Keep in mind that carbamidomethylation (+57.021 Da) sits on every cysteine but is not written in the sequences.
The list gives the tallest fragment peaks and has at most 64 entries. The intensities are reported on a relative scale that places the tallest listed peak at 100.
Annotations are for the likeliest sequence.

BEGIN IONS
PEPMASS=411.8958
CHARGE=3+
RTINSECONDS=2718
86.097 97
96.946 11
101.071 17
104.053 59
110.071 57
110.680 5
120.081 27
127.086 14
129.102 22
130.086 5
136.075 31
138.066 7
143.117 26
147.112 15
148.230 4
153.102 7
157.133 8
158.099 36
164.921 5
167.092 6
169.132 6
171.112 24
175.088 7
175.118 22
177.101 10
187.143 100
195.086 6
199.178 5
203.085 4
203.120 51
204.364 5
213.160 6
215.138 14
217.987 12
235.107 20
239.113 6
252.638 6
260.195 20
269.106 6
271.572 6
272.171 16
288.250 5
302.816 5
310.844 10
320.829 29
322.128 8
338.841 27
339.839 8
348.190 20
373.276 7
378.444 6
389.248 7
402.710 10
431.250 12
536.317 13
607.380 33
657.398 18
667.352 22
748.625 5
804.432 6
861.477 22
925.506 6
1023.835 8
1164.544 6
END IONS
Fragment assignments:
  175.118 y1 +R
  272.171 y2 +P
  657.398 y6
  431.250 y8(2+) +GF
  171.112 b2 +LG
  153.102 b2-H2O
  143.117 a2
  86.097 immonium L/I
  104.053 immonium M
  120.081 immonium F
Ranked matches:
1. LGAMGFGSLKPR: high
Calculated monoisotopic mass: 1232.6700 Da | Precursor error: -3.6 ppm | Intensity explained: 28% | Organism: Nitrospira moscoviensis

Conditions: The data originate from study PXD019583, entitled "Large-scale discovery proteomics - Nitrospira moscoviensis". The analysed material came from Nitrospira moscoviensis. Experimental condition: run type: fraction series; strain: M-1; genome: NZ_CP011801.1; material: cells; medium: NOB mineral salts medium with nitrite; setting: membrane bioreactor, steady state; extract: soluble protein fraction, high pH reversed-phase fractionated; fraction: high pH fraction 8. The proteins had been digested by trypsin. Data were collected on Q Exactive.